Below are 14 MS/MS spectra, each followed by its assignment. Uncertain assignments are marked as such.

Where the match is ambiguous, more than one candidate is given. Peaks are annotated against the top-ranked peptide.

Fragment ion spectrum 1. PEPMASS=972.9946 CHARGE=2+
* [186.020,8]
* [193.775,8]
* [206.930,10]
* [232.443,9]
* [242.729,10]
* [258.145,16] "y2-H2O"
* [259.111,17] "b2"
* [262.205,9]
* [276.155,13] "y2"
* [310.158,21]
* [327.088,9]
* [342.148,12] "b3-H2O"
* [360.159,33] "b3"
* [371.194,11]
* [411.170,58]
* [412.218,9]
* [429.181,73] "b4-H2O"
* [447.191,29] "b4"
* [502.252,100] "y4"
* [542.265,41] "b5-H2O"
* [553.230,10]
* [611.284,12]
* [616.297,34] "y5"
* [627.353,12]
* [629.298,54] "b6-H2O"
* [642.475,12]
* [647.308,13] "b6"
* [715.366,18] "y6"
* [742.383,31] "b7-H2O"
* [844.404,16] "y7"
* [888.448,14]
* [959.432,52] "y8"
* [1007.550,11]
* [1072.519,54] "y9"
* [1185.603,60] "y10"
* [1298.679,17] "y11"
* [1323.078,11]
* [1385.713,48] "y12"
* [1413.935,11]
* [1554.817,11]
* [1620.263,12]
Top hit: (fo)-VMTSISILLDEVNPEEK
Assignment confidence: 90%
Not ruled out: none
Mass error: -0.8 ppm
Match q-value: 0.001
Protein match: Coatomer subunit beta (SEC26, P41810)

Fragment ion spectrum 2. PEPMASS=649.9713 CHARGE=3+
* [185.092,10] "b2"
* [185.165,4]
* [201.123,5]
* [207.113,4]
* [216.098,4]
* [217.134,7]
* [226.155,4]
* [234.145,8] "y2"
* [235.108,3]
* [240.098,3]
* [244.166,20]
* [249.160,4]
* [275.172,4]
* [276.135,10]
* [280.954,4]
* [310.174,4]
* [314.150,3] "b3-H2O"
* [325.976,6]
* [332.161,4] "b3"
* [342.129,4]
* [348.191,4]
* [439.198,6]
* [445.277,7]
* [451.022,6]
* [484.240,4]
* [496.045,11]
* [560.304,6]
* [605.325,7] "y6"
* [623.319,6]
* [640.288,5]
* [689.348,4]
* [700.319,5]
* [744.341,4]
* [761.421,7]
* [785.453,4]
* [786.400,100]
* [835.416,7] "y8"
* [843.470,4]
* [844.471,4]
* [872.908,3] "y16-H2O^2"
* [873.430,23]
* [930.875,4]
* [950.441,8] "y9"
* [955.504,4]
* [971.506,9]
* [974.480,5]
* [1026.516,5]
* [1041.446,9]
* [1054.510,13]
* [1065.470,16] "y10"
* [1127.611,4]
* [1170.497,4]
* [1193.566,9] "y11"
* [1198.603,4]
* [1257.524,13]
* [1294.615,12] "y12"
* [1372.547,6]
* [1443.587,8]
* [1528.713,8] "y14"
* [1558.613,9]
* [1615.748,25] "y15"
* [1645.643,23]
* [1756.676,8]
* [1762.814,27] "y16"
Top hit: SPFSSFTKDDTENGSLSK at M+1
Assignment confidence: 99%
Not ruled out: none
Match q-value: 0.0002
Protein match: Nucleoporin NUP159 (NUP159, P40477)

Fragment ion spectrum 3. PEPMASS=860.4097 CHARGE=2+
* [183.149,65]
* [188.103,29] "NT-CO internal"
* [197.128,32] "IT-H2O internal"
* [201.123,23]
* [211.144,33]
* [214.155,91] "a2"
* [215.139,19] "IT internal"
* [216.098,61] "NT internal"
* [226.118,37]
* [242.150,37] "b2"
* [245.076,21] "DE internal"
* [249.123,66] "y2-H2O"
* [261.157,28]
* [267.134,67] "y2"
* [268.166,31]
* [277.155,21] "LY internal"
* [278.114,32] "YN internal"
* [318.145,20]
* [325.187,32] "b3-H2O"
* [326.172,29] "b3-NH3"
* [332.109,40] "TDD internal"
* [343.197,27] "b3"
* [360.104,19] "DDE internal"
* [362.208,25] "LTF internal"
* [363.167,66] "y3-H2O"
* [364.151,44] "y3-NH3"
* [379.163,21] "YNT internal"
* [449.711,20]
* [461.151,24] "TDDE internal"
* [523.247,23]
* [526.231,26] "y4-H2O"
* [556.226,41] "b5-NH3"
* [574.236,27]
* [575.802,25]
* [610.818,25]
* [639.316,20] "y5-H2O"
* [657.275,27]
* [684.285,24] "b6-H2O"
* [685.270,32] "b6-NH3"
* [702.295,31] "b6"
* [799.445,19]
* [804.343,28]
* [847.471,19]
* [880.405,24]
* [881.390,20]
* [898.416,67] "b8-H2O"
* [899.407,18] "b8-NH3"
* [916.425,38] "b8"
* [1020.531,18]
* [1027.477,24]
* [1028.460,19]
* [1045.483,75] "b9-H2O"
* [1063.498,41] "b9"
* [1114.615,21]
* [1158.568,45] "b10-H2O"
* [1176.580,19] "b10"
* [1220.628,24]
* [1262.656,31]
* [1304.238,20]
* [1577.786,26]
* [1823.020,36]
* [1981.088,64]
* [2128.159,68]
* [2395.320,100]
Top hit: QITDDELTFLYNTF
Assignment confidence: 99%
Not ruled out: none
Mass error: +0.5 ppm
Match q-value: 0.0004

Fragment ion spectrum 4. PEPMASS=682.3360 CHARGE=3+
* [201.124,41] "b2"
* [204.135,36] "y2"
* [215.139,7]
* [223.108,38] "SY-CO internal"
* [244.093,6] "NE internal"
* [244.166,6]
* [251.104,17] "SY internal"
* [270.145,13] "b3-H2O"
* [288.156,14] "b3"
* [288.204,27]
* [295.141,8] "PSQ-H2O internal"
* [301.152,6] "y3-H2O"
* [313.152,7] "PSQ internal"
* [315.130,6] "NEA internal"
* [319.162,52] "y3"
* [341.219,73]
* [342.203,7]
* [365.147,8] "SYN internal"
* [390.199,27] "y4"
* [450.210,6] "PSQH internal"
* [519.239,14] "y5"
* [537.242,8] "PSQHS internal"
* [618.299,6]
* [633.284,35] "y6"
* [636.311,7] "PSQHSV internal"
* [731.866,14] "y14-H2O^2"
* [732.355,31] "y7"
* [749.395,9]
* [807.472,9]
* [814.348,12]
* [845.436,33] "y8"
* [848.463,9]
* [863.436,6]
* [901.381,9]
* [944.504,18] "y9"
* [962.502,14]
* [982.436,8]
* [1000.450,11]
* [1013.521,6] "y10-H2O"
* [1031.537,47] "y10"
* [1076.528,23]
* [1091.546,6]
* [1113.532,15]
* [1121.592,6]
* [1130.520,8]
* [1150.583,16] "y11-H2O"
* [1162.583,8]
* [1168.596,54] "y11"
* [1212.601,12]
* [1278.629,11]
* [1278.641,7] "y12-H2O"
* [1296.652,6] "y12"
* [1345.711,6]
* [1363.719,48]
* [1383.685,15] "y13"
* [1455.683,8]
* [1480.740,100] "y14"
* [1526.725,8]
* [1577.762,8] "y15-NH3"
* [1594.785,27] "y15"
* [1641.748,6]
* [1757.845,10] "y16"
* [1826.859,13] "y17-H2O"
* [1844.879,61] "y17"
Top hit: SISYNPSQHSVLVNEAN(deam)GK
Assignment confidence: 99%
Not ruled out: none
Mass error: +0.0 ppm
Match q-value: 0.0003
Protein match: Coatomer subunit alpha (COP1, P53622)

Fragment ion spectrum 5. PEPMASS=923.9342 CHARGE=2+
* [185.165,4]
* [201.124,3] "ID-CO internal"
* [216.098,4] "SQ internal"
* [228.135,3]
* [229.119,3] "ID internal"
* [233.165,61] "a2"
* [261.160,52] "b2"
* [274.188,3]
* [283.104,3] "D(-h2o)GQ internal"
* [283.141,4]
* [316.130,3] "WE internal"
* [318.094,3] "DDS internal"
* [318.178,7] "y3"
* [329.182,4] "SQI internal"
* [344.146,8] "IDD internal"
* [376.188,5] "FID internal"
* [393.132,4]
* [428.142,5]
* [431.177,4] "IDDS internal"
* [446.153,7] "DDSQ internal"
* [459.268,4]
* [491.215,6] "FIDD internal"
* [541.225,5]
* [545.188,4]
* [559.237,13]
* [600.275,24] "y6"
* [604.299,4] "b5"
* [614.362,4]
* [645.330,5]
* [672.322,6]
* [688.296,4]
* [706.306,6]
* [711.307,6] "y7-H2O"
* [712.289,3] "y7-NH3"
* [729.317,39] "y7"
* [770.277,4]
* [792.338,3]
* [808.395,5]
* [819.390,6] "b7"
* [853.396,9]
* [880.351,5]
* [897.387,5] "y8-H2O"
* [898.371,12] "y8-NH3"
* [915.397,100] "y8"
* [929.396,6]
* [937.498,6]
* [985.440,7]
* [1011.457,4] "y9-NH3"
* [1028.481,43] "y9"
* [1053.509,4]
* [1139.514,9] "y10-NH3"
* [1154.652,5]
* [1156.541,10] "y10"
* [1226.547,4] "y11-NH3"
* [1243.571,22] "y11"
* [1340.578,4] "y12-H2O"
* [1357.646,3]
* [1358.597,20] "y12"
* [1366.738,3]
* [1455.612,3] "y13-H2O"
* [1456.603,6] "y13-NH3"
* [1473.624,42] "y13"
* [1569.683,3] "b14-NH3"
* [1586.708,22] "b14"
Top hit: IFIDDSQIWED(-h2o)GQGNK
Assignment confidence: 50%
Not ruled out: none

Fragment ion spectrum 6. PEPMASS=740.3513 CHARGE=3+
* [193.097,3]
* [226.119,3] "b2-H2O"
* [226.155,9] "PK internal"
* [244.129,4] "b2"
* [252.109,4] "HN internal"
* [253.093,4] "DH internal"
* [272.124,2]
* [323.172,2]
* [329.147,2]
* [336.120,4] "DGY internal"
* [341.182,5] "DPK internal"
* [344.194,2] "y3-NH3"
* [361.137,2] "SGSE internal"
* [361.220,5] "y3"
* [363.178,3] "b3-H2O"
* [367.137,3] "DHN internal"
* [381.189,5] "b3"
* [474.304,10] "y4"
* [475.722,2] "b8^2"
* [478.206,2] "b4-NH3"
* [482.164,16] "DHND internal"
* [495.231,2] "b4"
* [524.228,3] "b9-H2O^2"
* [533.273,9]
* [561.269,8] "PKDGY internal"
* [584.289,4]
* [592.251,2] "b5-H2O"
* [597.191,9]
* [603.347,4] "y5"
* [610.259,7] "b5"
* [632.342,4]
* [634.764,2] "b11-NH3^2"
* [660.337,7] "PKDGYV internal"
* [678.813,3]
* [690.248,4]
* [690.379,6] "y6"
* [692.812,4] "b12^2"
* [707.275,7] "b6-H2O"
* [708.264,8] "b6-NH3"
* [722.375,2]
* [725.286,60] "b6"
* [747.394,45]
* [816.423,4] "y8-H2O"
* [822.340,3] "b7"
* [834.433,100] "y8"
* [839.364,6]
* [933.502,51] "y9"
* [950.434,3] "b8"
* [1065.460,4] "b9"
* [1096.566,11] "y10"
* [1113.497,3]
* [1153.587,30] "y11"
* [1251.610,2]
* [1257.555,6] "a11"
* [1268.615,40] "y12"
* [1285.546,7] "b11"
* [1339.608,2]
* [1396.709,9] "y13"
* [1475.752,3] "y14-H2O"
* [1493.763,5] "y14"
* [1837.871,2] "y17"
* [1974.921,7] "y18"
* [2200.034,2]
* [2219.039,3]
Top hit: KDHNDDPKDGYVSGSEISVR at M+1
Assignment confidence: 99%
Not ruled out: none
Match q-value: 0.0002
Protein match: Nucleoporin NUP159 (NUP159, P40477)

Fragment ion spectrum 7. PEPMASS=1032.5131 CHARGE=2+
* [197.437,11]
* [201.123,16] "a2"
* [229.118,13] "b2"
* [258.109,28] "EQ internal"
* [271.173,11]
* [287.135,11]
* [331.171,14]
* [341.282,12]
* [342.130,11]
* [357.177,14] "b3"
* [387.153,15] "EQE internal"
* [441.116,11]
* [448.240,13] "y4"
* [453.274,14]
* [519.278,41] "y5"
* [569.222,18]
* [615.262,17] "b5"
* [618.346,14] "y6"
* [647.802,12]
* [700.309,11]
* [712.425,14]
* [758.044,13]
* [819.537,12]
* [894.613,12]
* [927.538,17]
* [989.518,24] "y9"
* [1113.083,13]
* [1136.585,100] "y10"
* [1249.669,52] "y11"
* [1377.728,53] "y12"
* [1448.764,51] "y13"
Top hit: VEQEEAQIFEELVAEATK at M+1
Assignment confidence: 99%
Not ruled out: none
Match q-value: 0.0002
Protein match: DnaJ-like protein 1 (DJP1, P40564)

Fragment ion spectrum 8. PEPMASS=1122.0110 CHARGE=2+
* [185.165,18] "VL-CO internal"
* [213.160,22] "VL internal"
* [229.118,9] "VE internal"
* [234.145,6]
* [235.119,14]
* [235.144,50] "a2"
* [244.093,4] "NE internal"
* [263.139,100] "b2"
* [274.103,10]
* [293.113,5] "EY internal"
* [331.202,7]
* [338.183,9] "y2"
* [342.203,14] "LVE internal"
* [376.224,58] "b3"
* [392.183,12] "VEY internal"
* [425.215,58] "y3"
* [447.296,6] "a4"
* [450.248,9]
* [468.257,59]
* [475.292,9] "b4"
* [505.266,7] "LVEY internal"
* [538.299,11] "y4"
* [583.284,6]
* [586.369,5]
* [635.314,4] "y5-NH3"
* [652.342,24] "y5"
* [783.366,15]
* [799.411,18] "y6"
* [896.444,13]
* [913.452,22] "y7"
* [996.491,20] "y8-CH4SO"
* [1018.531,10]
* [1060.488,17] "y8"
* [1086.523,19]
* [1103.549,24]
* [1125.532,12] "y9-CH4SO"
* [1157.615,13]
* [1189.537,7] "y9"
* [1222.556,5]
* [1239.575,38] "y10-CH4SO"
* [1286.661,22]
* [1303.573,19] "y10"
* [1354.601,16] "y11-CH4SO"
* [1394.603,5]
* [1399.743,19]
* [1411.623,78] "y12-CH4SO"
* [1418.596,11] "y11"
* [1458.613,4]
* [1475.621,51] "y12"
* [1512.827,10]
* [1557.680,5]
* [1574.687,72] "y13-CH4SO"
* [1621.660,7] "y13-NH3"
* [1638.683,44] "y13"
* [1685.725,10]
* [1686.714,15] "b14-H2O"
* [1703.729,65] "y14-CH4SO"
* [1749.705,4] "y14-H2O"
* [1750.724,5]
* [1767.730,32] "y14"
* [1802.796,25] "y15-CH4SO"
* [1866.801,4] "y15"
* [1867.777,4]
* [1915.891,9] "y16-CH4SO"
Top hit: YVLVEYGDNEM(ox)NFNISYR at M+1
Assignment confidence: 99%
Not ruled out: none
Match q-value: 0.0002
Protein match: Urea amidolyase (DUR1,2, P32528)

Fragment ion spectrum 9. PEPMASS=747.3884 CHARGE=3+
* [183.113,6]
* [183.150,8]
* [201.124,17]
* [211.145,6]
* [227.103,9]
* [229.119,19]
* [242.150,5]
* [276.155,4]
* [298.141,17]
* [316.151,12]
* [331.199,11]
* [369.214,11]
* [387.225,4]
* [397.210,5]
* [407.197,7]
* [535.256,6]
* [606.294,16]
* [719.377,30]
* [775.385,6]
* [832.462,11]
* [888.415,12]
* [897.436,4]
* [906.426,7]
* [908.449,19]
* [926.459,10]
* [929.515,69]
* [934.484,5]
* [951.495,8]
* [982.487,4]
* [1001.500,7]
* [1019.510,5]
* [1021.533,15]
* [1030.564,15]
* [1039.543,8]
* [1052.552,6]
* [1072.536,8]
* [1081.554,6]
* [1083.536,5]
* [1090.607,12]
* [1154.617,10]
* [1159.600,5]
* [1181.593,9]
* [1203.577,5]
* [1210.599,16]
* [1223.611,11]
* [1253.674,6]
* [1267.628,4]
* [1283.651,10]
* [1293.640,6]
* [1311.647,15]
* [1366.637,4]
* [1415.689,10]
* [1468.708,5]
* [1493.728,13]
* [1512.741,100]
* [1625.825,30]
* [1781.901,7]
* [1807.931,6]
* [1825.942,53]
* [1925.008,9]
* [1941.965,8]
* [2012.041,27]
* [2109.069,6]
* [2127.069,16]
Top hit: unknown

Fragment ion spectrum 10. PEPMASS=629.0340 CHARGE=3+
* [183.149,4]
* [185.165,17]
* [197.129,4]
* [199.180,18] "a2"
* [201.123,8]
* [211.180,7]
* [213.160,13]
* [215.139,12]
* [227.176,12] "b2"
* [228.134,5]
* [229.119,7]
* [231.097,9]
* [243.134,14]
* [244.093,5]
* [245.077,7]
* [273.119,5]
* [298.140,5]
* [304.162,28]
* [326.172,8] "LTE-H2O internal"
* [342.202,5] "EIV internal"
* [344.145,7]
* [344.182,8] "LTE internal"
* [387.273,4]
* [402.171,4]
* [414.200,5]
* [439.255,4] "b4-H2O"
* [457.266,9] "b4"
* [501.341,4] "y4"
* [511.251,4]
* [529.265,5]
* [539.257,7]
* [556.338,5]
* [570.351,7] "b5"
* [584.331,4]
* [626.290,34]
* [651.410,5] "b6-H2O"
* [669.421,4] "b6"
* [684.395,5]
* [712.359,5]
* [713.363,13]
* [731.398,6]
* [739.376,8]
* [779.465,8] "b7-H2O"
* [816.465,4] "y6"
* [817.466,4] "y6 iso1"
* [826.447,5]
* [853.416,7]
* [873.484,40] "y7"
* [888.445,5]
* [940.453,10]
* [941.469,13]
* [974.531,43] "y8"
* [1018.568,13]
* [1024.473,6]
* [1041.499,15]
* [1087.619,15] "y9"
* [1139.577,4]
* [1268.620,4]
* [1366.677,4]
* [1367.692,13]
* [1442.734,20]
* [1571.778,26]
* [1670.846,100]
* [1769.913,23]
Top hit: LLTEIVQITGWEQLLK at M+1
Assignment confidence: 99%
Not ruled out: none
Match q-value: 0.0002
Protein match: Protein BCH1 (BCH1, Q05029)

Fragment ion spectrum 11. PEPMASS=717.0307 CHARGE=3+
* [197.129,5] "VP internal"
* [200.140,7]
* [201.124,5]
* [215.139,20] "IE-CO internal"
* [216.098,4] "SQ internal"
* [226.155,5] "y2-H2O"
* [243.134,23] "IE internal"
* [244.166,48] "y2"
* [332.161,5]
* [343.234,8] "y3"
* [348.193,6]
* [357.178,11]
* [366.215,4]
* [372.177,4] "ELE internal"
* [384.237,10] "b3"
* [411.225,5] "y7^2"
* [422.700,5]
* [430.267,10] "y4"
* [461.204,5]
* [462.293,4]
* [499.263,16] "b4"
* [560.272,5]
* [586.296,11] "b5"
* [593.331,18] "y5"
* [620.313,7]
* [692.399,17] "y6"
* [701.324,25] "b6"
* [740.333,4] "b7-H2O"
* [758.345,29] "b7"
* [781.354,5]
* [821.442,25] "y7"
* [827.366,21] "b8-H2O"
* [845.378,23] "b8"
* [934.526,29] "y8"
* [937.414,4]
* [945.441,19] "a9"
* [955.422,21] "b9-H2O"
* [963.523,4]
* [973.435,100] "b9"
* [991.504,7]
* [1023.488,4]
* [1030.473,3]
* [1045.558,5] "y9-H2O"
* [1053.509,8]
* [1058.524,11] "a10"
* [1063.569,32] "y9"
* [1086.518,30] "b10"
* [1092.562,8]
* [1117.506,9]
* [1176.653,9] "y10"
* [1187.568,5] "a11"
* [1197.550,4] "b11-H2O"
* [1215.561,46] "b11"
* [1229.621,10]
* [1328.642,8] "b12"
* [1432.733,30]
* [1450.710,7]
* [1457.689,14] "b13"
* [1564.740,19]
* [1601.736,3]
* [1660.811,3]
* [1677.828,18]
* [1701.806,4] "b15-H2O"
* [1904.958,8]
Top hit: RVQDSN(deam)GSQIELEVYSVPK
Assignment confidence: 99%
Not ruled out: none
Mass error: +0.2 ppm
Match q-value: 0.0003
Protein match: Urea amidolyase (DUR1,2, P32528)

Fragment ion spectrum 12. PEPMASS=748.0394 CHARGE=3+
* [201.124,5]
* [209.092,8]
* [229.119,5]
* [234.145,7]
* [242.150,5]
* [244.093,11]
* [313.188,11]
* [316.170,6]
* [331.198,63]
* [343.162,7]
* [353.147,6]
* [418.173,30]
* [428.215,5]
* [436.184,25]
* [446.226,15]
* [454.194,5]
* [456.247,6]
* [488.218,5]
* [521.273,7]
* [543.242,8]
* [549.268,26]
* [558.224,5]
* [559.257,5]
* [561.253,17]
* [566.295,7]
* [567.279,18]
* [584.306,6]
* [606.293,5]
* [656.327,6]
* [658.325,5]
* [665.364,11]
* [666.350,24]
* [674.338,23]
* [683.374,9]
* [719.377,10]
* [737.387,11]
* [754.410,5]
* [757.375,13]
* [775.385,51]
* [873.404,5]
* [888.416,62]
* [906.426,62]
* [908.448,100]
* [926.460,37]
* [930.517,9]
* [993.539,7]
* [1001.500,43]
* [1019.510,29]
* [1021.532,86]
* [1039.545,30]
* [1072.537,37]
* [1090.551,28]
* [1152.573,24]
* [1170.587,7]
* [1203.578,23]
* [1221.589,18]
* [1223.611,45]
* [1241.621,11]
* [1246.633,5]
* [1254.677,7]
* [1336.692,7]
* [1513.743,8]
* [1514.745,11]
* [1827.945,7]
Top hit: unidentified

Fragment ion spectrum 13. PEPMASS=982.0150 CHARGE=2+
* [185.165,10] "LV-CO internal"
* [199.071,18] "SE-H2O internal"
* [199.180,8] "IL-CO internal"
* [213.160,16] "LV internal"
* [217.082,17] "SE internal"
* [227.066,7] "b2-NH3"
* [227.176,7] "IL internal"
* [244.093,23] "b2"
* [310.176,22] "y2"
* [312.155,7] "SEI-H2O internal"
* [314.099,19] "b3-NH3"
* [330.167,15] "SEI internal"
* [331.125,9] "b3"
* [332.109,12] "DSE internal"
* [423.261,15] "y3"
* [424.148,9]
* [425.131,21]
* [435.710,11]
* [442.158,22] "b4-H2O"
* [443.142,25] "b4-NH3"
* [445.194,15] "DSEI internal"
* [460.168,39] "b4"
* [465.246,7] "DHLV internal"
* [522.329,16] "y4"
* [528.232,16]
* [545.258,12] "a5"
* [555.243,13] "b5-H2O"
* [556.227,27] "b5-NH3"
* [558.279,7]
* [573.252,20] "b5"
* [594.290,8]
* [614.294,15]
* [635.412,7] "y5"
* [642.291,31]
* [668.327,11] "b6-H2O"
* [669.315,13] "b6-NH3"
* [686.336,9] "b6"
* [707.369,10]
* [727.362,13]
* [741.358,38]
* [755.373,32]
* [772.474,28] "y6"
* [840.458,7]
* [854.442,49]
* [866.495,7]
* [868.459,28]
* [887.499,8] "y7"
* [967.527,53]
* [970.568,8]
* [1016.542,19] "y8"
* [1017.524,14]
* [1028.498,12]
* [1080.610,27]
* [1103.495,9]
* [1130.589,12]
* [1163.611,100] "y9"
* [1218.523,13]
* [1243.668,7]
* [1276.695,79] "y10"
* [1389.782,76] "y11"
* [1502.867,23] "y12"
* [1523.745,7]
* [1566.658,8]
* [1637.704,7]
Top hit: QDSEILIFEDHLVLYK at M+1
Assignment confidence: 99%
Not ruled out: none
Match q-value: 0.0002
Protein match: Coatomer subunit zeta (RET3, P53600)

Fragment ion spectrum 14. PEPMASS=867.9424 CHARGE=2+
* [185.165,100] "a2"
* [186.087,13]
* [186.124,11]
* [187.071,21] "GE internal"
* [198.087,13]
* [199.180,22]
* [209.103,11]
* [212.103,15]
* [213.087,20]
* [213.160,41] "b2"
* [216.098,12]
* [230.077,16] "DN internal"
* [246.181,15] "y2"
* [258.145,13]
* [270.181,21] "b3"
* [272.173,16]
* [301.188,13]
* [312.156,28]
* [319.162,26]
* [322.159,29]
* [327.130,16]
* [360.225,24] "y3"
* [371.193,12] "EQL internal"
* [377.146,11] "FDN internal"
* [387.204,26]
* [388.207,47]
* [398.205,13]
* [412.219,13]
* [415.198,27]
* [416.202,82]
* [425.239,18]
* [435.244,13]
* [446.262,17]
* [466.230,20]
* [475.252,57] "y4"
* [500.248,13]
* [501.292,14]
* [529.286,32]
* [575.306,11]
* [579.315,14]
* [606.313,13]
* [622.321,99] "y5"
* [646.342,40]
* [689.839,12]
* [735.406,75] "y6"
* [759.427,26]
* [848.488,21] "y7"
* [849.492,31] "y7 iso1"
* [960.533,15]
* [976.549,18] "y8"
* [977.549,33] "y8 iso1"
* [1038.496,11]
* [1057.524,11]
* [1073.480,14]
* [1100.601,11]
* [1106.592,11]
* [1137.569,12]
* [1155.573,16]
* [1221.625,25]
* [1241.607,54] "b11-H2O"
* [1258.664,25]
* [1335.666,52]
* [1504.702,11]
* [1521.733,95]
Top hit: LVGEN(deam)DEQLLFDNVK at M+1
Assignment confidence: 45%
Not ruled out: LVGENDEQLLFDNVK at M+2 (prob. 45%)
The extra dalton could be deamidation or an isotope peak.
Protein match: Halotolerance protein 9 (HAL9, Q12180)

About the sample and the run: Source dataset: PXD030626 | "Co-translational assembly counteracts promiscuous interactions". Organism: Saccharomyces cerevisiae. Protein cleavage by trypsin. The instrument was Orbitrap Fusion Lumos. The software merged each recognised isotope cluster into one peak at charge 1.